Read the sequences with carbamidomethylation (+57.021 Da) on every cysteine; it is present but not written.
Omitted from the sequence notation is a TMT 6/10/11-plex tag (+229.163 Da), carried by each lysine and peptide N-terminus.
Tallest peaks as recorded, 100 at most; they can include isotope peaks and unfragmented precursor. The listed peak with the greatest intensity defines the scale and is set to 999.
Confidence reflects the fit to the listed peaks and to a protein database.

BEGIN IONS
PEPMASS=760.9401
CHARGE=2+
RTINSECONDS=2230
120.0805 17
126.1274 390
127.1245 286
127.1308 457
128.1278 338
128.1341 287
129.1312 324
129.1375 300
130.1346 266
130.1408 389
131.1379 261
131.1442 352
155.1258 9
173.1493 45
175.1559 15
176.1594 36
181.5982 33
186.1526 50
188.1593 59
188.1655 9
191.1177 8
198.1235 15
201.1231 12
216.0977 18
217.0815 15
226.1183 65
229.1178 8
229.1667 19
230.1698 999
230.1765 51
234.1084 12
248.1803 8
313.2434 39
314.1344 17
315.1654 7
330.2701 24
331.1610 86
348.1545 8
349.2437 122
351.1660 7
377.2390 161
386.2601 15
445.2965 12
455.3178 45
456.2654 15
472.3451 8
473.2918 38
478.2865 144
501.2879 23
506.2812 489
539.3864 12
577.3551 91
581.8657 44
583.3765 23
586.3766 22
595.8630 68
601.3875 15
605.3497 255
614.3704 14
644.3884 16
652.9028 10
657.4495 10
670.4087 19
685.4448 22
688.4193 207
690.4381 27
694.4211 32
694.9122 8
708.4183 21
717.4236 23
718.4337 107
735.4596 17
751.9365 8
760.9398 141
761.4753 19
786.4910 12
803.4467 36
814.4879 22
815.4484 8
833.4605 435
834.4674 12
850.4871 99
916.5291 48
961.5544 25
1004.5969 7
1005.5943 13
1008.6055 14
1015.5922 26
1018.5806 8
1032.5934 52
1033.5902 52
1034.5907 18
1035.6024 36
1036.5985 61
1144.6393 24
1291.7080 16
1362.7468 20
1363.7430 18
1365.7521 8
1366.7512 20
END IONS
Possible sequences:
#1 FEVLDKPQS: almost certain, 99%
Mods: only the fixed ones; Molecular formula: C64[13C]8H115N13[15N]2O20; Monoisotopic mass: 1519.8652 Da; Precursor mass error: +0.3 ppm; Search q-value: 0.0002; Protein: ATP synthase peripheral stalk subunit F6, mitochondrial (Atp5pf, P21571); Position in protein: 100-108; Taxon: Rattus norvegicus; Observed mass: 1519.866 Da; Stretches of unproven order: none
Fragment annotation: 120.0805 immonium F, 126.1274 reporter, 127.1245 reporter, 127.1308 reporter, 128.1278 reporter, 128.1341 reporter, 129.1312 reporter, 129.1375 reporter, 130.1346 reporter, 130.1408 reporter, 131.1379 reporter, 131.1442 reporter, 198.1235 int PQ-CO, 201.1231 int EV-CO, 216.0977 y2-H2O, 217.0815 y2-NH3, 226.1183 int PQ, 229.1178 int EV, 230.1698 intact tag, 234.1084 y2, 314.1344 y3-NH3, 331.1610 y3, 349.2437 a1, 377.2390 b1, 445.2965 int DK-CO, 455.3178 int KP, 473.2918 int DK, 478.2865 a2, 506.2812 b2, 577.3551 a3, 583.3765 int KPQ, 586.3766 int LDK, 595.8630 b6++, 605.3497 b3, 644.3884 b7++, 670.4087 y4-H2O, 685.4448 int VLDK, 688.4193 y4, 690.4381 a4, 708.4183 b8++, 718.4337 b4, 751.9365 p-H2O++, 760.9398 p++, 803.4467 y5, 815.4484 b5-H2O, 833.4605 b5, 834.4674 b5 M+1, 916.5291 y6, 1015.5922 y7, 1144.6393 y8

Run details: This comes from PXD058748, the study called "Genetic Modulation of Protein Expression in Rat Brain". Sample from Rattus norvegicus. Recorded for this sample: material: whole brain. Digestion enzyme: trypsin. Acquired on Orbitrap Fusion with HCD.